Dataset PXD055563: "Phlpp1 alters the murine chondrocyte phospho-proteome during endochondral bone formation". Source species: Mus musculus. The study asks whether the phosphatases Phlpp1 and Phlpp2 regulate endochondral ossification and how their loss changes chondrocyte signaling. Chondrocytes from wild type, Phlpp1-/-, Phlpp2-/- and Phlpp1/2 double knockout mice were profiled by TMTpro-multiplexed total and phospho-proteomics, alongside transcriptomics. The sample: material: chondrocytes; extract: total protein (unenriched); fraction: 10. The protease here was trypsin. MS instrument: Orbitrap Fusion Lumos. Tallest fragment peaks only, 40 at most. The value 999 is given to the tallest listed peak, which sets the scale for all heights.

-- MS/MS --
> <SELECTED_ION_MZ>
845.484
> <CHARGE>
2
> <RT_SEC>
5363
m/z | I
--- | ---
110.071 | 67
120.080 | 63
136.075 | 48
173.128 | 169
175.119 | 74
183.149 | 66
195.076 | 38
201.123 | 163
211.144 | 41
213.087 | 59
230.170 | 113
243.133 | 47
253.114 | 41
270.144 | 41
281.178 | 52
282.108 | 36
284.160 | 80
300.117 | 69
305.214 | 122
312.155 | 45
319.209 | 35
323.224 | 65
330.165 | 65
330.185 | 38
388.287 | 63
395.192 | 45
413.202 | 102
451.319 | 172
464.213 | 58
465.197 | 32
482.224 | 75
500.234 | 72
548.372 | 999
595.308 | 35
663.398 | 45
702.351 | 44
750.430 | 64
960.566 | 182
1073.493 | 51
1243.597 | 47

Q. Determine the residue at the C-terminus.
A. K, lysine.

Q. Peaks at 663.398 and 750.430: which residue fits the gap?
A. The separation is 87.032, consistent with serine (S) at residue mass 87.032.

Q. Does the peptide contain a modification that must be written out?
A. Yes, it has a TMTpro tag on K13.

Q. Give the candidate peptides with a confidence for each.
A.
1. SLETSLVPLSDPK[TMTpro], near certain

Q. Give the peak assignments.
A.
173.13	a(2)
183.15	int PL-CO
201.12	b(2)
211.14	int PL
213.09	int DP
243.13	int LE
282.11	int SDP-H2O
300.12	int SDP
305.21	tag ion
312.16	b(3)-H2O
330.17	b(3)
413.20	b(4)-H2O
451.32	y(1)
500.23	b(5)-H2O
548.37	y(2)
663.40	y(3)
750.43	y(4)
960.57	y(6)

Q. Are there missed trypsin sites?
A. No.

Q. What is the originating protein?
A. Galactokinase (Galk1, Q9R0N0), residues 205 to 217.